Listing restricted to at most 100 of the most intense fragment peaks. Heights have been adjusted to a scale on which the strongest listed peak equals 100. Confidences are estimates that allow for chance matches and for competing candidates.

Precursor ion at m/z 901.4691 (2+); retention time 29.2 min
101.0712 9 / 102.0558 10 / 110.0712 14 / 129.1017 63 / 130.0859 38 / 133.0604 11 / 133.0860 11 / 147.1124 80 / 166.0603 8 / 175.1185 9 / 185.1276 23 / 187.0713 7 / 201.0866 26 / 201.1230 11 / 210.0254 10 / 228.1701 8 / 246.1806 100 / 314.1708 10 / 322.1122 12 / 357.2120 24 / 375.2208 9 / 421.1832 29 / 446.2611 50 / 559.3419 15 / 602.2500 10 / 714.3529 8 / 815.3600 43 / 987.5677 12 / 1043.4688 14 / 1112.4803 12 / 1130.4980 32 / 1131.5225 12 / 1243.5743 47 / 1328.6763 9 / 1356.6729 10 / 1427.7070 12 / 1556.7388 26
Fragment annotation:
- 147.1124: y1
- 246.1806: y2
- 375.2208: y3
- 446.2611: y4
- 559.3419: y5
- 987.5677: y9
- 815.3600: b7
- 1043.4688: b9
- 1130.4980: b10
- 1243.5743: b11
- 1356.6729: b12
- 1427.7070: b13
- 714.3529: b13^2
- 1556.7388: b14
- 129.1017: y1-H2O
- 130.0859: y1-NH3
- 228.1701: y2-H2O
- 357.2120: y3-H2O
- 1112.4803: b10-H2O
- 1328.6763: a12
- 185.1276: int IA
- 201.0866: int AE
- 201.1230: int SI
- 314.1708: int IAE
- 102.0558: imm E
First choice: DNSRNLDLDSIIAEVK [0.99]
Backbone bonds with an ion: 8 of 15; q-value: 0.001; Protein: Keratin, type II cytoskeletal 2 epidermal (KRT2, P35908); Location: 338-353; Peptide ends: one end was not made by the enzyme; Order not shown by the fragments: D1-D7, L8-D9

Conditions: Sample origin: Homo sapiens. Sample details: strain: HEK293T; material: cell lysate; genotype: transient expression of GFP-TLNRD1; treatment: GFP-TLNRD1 bait; medium: DMEM with 10% fetal bovine serum; extract: GFP-Trap pulldown. The proteins were cleaved with trypsin. Instrument and fragmentation method: Orbitrap Fusion Lumos, HCD.